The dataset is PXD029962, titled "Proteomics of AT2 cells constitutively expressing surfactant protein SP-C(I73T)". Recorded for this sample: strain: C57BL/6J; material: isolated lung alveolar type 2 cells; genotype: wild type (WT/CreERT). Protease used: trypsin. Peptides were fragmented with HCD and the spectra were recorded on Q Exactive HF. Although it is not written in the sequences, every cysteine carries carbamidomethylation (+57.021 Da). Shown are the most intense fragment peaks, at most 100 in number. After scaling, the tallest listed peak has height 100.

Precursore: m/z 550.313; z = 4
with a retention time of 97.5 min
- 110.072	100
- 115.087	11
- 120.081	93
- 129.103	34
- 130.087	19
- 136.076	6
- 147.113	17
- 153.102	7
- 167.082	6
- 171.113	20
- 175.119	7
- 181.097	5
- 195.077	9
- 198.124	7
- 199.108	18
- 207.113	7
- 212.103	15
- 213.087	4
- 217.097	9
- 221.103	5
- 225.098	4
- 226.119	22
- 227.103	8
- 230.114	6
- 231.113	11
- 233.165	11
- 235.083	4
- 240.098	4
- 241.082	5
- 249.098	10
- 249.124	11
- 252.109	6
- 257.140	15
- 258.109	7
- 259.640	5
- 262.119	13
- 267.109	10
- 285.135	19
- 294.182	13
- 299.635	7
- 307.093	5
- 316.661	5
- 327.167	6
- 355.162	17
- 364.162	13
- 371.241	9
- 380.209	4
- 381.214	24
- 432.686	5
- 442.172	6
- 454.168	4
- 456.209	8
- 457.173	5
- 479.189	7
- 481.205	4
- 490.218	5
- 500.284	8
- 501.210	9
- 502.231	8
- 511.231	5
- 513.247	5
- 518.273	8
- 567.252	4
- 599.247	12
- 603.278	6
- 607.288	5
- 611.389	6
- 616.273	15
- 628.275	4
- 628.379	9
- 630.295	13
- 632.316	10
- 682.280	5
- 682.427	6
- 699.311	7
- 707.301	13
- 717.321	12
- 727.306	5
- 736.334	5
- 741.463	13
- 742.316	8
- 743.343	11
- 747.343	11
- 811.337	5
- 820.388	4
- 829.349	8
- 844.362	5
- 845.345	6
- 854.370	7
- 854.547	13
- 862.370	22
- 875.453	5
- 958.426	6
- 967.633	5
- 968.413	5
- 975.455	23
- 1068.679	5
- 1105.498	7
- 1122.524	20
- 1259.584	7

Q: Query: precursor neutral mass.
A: It is 2197.223 Da, since (m/z − 1.00728) × 4 gives that value.

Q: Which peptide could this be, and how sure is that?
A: IPEHDLDPNVTIILKEPVR
Confidence: secure
Alternatives: none found

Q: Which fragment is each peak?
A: imm H 110.072, y1 175.119, y3 371.241, y4 500.284, y5 628.379, y6 741.463, b7 820.388, y7 854.547, y8 967.633, y9 1068.679
Probable co-eluting peptide: TPQEFNPEHFLDDNHSFK (4+), giving y1 147.113, b2 199.108, y2 294.182, b3 327.167, y3 381.214, b4 456.209, y4 518.273, b5 603.278, y5 632.316, b6 717.321, y6 747.343, y7 862.370, y8 975.455, y9 1122.524, y10 1259.584